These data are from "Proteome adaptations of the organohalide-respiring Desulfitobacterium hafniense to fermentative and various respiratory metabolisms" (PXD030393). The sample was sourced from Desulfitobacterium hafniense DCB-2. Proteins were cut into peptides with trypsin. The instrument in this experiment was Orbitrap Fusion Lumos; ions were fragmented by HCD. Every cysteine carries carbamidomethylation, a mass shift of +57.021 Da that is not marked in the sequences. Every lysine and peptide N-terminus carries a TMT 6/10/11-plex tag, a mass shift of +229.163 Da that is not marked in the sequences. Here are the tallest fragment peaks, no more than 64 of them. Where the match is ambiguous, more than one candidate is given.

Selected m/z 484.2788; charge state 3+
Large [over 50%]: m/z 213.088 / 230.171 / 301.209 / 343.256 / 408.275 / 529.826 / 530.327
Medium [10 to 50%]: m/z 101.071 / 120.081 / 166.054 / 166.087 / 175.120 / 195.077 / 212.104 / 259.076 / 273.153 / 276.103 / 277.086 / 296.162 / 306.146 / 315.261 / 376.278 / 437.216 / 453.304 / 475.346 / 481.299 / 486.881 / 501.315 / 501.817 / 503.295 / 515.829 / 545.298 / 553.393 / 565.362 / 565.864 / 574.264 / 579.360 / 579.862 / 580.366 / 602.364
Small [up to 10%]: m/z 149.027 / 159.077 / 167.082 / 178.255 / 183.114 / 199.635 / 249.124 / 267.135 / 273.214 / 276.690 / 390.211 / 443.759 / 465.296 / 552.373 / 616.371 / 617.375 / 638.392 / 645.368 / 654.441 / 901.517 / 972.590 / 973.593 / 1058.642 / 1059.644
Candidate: LKDWGVQM(ox)
Confidence: 0.99
PTMs: oxidation on M8
Molecular formula: C60[13C]8H109N13[15N]2O17S
Calculated monoisotopic mass: 1449.8056 Da
Error: +6.2 ppm
Matched intensity: 43%
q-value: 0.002
From protein: Extracellular ligand-binding receptor (Dhaf_4926, B8G0I4)
Residues: 106-113
Measured neutral mass: 1449.815 Da
Termini: one end was not made by the enzyme
Residues the ladder does not order: K2-D3
Peak labels: 101.071 immonium Q | 166.054 y1 | 230.171 cleaved tag | 276.103 y2-H2O | 277.086 y2-NH3 | 315.261 a1 | 343.256 b1 | 408.275 b3²⁺ | 501.315 b4²⁺ | 501.817 b4²⁺ iso1 | 529.826 b5²⁺ | 530.327 b5²⁺ iso1 | 579.360 b6²⁺ | 579.862 b6²⁺ iso1 | 1058.642 b5 | 1059.644 b5 iso1